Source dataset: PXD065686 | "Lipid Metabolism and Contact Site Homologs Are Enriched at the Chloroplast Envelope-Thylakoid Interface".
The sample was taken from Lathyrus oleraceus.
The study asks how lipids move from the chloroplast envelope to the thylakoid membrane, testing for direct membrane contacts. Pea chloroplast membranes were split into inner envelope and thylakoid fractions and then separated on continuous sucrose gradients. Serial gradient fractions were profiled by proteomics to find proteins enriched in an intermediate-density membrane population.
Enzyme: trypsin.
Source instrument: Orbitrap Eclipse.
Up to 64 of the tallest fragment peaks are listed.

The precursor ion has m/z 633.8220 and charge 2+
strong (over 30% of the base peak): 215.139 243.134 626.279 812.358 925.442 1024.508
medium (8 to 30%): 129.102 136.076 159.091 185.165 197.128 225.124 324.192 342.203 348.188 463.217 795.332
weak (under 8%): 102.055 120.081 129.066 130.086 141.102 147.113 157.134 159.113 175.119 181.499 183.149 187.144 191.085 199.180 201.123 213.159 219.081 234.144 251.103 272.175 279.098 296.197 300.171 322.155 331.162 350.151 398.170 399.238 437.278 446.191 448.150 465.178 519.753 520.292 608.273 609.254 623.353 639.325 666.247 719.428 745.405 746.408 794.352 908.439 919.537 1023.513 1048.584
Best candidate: EIVIWYDNSK (99%)
Chemical formula: C59H87N13O18
Matched intensity: 84%
Observed mass: 1265.629 Da
Fragment annotation: a(1) at 102.055; y(1)-18 at 129.102; y(1)-17 at 130.086; imm. Y at 136.076; y(1) at 147.113; imm. W at 159.091; internal IV-28 at 185.165; internal IV at 213.159; a(2) at 215.139; b(2)-18 at 225.124; y(2) at 234.144; b(2) at 243.134; internal YD-28 at 251.103; internal IW-28 at 272.175; internal YD at 279.098; internal IW at 300.171; internal WY-28 at 322.155; b(3)-18 at 324.192; y(3)-17 at 331.162; b(3) at 342.203; y(3) at 348.188; internal WY at 350.151; y(6)-17^2 at 398.170; internal VIW at 399.238; b(4)-18 at 437.278; y(4)-17 at 446.191; y(4) at 463.217; internal WYD at 465.178; y(5)-18 at 608.273; y(5)-17 at 609.254; b(5)-18 at 623.353; y(5) at 626.279; y(6)-18 at 794.352; y(6)-17 at 795.332; y(6) at 812.358; y(7) at 925.442; y(8) at 1024.508